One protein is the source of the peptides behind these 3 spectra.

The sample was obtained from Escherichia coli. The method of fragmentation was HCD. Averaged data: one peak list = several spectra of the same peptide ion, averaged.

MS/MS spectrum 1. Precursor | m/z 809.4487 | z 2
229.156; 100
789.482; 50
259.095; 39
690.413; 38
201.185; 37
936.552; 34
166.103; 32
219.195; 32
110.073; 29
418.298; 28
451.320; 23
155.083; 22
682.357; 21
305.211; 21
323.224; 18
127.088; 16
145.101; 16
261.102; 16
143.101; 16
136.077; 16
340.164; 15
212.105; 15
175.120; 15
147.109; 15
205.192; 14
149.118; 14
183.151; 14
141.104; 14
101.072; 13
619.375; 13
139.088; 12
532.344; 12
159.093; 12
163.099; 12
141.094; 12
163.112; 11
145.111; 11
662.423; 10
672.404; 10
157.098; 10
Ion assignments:
229.156  y2+ +PL
682.357  y8+
418.298  b1+ +(itraq8)-L
532.344  b2+ +N
619.375  b3+ +S
690.413  b4+ +A
789.482  b5+ +V
936.552  b6+ +F
672.404  b4-H2O+
662.423  a4+
212.105  internal PGG
340.164  internal PGGQ
101.072  imm Q
305.211  tag ion
Match: (itraq8)-LNSAVFPGGQGGPL [confident]

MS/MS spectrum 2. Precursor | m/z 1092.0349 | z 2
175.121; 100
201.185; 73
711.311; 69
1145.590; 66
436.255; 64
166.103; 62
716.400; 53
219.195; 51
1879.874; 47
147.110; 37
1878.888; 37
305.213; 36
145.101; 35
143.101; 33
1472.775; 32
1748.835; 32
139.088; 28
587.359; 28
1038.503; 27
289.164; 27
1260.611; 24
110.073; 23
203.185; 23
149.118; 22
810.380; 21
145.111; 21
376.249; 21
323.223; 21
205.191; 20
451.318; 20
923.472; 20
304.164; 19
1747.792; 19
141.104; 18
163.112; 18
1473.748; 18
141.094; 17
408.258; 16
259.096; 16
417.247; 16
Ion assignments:
175.121  y1+ +R
304.164  y2+ +E
417.247  y3+ +I
587.359  y5+ +AV
716.400  y6+ +E
1145.590  y10+
1260.611  y11+ +D
1472.775  y13+ +VL
1747.792  y15+ +C(cam)D
436.255  b1+ +(itraq8)-M
711.311  b3+ +C(cam)D
810.380  b4+ +V
923.472  b5+ +L
1038.503  b6+ +D
1748.835  b13-H2O+
408.258  a1+
305.213  tag ion
Match: (itraq8)-MC(cam)DVLDSINDEAVIER [confident]

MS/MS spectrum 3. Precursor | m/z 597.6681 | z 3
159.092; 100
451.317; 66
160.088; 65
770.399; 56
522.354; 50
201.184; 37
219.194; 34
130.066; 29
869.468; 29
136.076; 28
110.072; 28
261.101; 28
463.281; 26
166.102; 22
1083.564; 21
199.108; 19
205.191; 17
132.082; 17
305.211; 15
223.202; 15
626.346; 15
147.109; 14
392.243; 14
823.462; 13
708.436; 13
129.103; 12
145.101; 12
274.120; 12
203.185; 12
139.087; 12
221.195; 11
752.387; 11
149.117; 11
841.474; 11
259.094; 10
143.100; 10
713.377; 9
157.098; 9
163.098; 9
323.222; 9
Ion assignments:
451.317  y1+ +K(itraq8)
522.354  y2+ +A
708.436  y3+ +W
823.462  y4+ +D
392.243  b1+ +(itraq8)-S
463.281  b2+ +A
626.346  b3+ +Y
713.377  b4+ +S
770.399  b5+ +G
869.468  b6+ +V
1083.564  b8+ +VD
752.387  b5-H2O+
841.474  a6+
129.103  internal GV-CO
157.098  internal GV
136.076  imm Y
159.092  imm W
305.211  tag ion
Match: (itraq8)-SAYSGVVDWAK(itraq8) [confident]

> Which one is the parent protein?
Serine hydroxymethyltransferase (glyA, P0A825).

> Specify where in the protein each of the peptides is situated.
SAYSGVVDWAK (175-185), LNSAVFPGGQGGPL (252-265), MCDVLDSINDEAVIER (386-401).

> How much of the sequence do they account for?
10% (41 of 417 residues).